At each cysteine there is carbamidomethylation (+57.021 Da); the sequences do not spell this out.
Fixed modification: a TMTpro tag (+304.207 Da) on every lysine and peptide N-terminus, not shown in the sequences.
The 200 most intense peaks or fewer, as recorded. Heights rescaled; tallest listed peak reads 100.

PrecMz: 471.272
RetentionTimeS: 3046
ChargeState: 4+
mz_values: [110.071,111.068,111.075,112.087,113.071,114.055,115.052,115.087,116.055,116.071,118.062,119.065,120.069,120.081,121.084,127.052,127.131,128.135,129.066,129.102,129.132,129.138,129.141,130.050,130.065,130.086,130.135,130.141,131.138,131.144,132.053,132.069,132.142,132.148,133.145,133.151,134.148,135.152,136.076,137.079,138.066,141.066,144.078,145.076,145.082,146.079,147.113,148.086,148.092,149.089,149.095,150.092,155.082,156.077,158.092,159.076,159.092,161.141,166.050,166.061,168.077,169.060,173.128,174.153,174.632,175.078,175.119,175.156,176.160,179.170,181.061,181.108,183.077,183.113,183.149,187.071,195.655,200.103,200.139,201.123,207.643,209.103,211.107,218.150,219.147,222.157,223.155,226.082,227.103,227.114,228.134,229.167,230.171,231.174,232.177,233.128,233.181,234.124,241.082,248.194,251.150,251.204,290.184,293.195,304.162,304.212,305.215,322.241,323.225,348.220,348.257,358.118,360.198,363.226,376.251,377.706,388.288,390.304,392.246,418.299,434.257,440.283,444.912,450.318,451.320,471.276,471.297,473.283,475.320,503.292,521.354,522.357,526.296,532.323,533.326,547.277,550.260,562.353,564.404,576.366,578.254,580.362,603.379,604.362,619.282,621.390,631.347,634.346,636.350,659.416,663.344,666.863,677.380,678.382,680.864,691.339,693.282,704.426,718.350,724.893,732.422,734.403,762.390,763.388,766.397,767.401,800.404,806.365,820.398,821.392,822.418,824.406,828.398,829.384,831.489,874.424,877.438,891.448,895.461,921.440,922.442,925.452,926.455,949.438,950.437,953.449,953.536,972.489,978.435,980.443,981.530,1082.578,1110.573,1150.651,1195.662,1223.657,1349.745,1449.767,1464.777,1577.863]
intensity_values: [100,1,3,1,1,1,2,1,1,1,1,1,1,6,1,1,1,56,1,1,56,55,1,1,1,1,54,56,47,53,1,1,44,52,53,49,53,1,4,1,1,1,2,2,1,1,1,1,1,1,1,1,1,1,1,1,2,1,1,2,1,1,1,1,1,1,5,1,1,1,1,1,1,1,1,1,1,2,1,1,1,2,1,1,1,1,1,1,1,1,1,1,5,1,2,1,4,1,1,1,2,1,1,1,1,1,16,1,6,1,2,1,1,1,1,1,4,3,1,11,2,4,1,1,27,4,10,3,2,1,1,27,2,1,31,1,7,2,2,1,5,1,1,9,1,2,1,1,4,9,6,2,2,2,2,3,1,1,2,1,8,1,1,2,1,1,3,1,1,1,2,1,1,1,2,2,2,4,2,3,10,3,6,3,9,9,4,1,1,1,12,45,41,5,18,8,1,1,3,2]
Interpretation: LDAQVQELHAK and a sodium ion in place of a proton (+21.982 Da), position not fixed by the fragments - 90%
From protein: Myosin-10 (Myh10, Q9JLT0)
Organism: Rattus norvegicus
Neutral mass: 1881.059 Da
Assignments: 110.071 [imm. H], 111.075 [imm. H isotope], 127.131 [tag reporter], 128.135 [tag reporter], 129.132 [tag reporter], 129.138 [tag reporter], 129.141 [tag reporter], 130.135 [tag reporter], 130.141 [tag reporter], 131.138 [tag reporter], 131.144 [tag reporter], 132.142 [tag reporter], 132.148 [tag reporter], 133.145 [tag reporter], 133.151 [tag reporter], 134.148 [tag reporter], 135.152 [tag reporter], 159.076 [int DA-28], 181.108 [int HA-28], 187.071 [int DA], 200.103 [int AQ], 200.139 [int QV-28], 209.103 [int HA], 223.155 [int LH-28], 228.134 [int QV], 251.150 [int LH], 305.215 [cleaved tag], 390.304 [a1], 418.299 [b1], 451.320 [y1], 471.276 [p^4], 522.357 [y2], 526.296 [y6^2], 533.326 [b2], 576.366 [a3], 604.362 [b3], 631.347 [y8-17^2], 659.416 [y3], 666.863 [y9-17^2], 680.864 [b9^2], 704.426 [a4], 732.422 [b4], 831.489 [b5], 1082.578 [a7], 1110.573 [b7], 1150.651 [y7], 1195.662 [a8], 1223.657 [b8], 1349.745 [y9], 1464.777 [y10]

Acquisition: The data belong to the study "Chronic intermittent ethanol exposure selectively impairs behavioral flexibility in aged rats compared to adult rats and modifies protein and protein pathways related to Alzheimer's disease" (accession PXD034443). The sample under study is from Rattus norvegicus. Recorded for this sample: material: hippocampus; time: aged (70 weeks old at start); tmt mix: ethanol gavage and water gavage rats; fraction: 1. The enzyme used for digestion was trypsin. Tandem mass spectra were obtained on Q Exactive HF.